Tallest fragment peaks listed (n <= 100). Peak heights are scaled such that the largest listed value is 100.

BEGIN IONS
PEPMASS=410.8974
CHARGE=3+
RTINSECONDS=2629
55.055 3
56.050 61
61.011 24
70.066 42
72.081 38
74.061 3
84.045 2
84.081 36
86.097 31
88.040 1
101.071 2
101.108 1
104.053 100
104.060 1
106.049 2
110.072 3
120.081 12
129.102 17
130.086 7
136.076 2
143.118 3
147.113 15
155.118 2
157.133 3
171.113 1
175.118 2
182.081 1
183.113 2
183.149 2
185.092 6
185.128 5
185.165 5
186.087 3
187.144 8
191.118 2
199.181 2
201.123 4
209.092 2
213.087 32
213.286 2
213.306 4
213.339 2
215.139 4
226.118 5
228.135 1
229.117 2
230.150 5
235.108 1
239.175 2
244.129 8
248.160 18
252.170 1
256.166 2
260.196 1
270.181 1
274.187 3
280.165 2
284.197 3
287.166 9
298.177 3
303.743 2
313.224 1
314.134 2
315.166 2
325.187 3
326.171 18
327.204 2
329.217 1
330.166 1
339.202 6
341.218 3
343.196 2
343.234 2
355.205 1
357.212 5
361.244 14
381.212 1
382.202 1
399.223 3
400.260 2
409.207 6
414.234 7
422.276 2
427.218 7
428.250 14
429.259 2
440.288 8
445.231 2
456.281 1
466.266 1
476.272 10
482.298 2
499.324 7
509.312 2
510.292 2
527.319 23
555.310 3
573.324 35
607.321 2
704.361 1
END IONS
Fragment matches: 147.113 (y(1) +K) | 74.061 (y(1)^2) | 248.160 (y(2) +T) | 361.244 (y(3) +L) | 476.272 (y(4) +D) | 573.324 (y(5) +P) | 287.166 (y(5)^2) | 704.361 (y(6) +M) | 244.129 (b(2) +DK) | 357.212 (b(3) +I) | 428.250 (b(4) +A) | 527.319 (b(5) +V) | 129.102 (y(1)-18) | 130.086 (y(1)-17) | 230.150 (y(2)-18) | 343.234 (y(3)-18) | 555.310 (y(5)-18) | 226.118 (b(2)-18) | 339.202 (b(3)-18) | 509.312 (b(5)-18) | 510.292 (b(5)-17) | 88.040 (a(1)) | 329.217 (a(3)) | 499.324 (a(5)) | 143.118 (int AV-28) | 157.133 (int IA-28) | 171.113 (int AV) | 185.092 (int PD-28) | 185.128 (int IA) | 187.144 (int LT-28) | 201.123 (int DL-28) | 213.087 (int PD) | 215.139 (int LT) | 229.117 (int DL) | 284.197 (int IAV) | 313.224 (int KIA) | 326.171 (int PDL) | 330.166 (int DLT) | 427.218 (int PDLT) | 70.066 (P immonium) | 72.081 (V immonium) | 84.081 (K-17 immonium) | 86.097 (L/I immonium) | 101.108 (K immonium) | 104.053 (M immonium)
Possible identities: {"DKIAVMPDLTK": "99%"}
Formula: C54H95N13O17S | Explained intensity: 72% | Source protein: Exopolysaccharide export protein/domain GumC/Wzc1 (GumC) (R53137_KAKDMLNK_00104, A0ABN9YNG7) | Species: Fructobacillus tropaeoli | Residues whose order the peaks leave open: D1-K2

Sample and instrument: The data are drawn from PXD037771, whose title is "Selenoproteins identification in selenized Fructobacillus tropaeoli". Source species: Fructobacillus tropaeoli. Sample details: strain: CRL 2034; material: cell-free extract; medium: MRSf; time: 24 h growth; extract: size-exclusion chromatography selenium peak fraction, trypsin digest. Proteins were digested with trypsin. Fragmentation by HCD; spectra measured on Q Exactive HF.